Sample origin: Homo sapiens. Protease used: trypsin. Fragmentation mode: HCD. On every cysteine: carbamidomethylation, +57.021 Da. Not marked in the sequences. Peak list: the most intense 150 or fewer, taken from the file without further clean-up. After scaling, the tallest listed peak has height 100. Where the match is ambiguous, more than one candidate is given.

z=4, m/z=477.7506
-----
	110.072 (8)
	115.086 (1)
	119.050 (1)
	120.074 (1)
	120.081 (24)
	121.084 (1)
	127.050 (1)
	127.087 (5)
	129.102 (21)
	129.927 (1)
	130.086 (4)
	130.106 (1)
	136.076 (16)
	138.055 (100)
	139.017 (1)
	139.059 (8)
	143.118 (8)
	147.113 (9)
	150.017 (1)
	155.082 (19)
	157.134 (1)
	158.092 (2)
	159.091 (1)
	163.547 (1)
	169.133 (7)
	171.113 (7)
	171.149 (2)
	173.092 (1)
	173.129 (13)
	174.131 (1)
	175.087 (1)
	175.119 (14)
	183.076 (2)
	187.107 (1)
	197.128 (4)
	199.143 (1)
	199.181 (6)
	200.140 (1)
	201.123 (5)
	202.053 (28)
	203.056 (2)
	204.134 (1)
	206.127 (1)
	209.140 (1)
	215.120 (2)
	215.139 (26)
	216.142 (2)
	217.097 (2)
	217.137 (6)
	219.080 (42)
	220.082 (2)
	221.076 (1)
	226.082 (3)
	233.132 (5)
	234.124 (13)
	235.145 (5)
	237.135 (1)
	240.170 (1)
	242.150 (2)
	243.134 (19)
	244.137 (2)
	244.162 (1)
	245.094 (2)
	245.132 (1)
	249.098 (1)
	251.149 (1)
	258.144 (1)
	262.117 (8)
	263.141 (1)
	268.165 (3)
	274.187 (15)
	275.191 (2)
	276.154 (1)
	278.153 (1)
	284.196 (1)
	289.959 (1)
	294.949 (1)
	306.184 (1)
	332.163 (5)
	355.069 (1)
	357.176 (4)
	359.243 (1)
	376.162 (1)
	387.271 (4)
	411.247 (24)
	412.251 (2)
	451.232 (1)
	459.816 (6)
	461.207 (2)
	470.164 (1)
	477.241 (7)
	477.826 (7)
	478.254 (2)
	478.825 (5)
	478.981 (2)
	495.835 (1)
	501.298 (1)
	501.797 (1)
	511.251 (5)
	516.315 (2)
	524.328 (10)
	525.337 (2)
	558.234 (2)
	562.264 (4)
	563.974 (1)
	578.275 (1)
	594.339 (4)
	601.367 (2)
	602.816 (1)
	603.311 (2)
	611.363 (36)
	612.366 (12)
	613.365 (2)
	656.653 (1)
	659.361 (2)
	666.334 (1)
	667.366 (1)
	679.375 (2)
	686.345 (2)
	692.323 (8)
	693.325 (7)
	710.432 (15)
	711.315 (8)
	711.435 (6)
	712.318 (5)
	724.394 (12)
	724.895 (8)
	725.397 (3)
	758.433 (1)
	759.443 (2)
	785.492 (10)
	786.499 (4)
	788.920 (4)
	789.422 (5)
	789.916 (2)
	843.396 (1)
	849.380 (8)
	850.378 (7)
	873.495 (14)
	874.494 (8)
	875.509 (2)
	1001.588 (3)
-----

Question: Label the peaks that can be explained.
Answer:
219.080 → b2
611.363 → y5
411.247 → y3
120.081 → immonium F
155.082 → b2-CH4SO
136.076 → immonium Y
274.187 → y2
710.432 → y6
873.495 → y7
175.119 → y1
612.366 → y5 13C
724.394 → y12^2
524.328 → y4
110.072 → immonium H
724.895 → y12^2 13C
874.494 → y7 13C
711.435 → y6 13C
332.163 → b3
511.251 → b5-CH4SO
789.422 → y13^2 13C
357.176 → internal-IEN
788.920 → y13^2
594.339 → y5-NH3
725.397 → y12^2 13C2
268.165 → b3-CH4SO
1001.588 → y8
220.082 → b2 13C
412.251 → y3 13C
158.092 → y1-NH3
461.207 → b4
613.365 → y5 13C2
275.191 → y2 13C
563.974 → y14^3
306.184 → y5^2
376.162 → internal-NFN
667.366 → y11^2
501.797 → y8^2 13C
843.396 → b8-CH4SO
501.298 → y8^2
121.084 → immonium F 13C
206.127 → y3^2

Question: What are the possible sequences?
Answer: AM(+15.99)IENFNAKYVSLHVR, probability 99%

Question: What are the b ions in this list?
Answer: b2, b3 and b4.

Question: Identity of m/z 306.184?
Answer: The ion y5^2 gives the peak at m/z 306.184; it corresponds to the last 5 residues (SLHVR), charge 2+.